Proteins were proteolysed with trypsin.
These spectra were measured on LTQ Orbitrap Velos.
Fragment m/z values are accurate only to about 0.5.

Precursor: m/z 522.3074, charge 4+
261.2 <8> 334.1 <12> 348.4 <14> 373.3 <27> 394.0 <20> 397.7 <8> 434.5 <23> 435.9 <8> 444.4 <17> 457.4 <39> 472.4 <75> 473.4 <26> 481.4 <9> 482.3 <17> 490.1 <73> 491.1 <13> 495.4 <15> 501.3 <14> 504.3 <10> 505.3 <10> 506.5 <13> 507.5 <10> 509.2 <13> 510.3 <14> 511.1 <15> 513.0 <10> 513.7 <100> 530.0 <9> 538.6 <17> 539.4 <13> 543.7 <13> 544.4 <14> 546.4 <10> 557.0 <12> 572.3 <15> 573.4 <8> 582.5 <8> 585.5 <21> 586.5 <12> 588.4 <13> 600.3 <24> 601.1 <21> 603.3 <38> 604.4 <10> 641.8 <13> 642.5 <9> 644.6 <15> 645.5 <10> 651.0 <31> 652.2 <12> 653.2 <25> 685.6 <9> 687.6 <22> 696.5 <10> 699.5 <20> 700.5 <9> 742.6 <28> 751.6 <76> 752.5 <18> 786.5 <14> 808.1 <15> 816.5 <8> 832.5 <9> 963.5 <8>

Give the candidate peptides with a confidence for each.
LNKEPIVEYLTSNIVLLK - 99%

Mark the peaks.
b13 2+	751.6
y4	472.4
b11 2+	651.0
y3	373.3
y4 isotope	473.4
b10 2+	600.3
y5	585.5
y6	699.5
y7 2+	394.0
b14 2+	808.1
b6 2+	348.4
y7	786.5
y12 2+	696.5
y6 isotope	700.5

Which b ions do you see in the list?
b6, b10, b11, b13 and b14.

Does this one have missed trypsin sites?
The peptide has 1, after K3.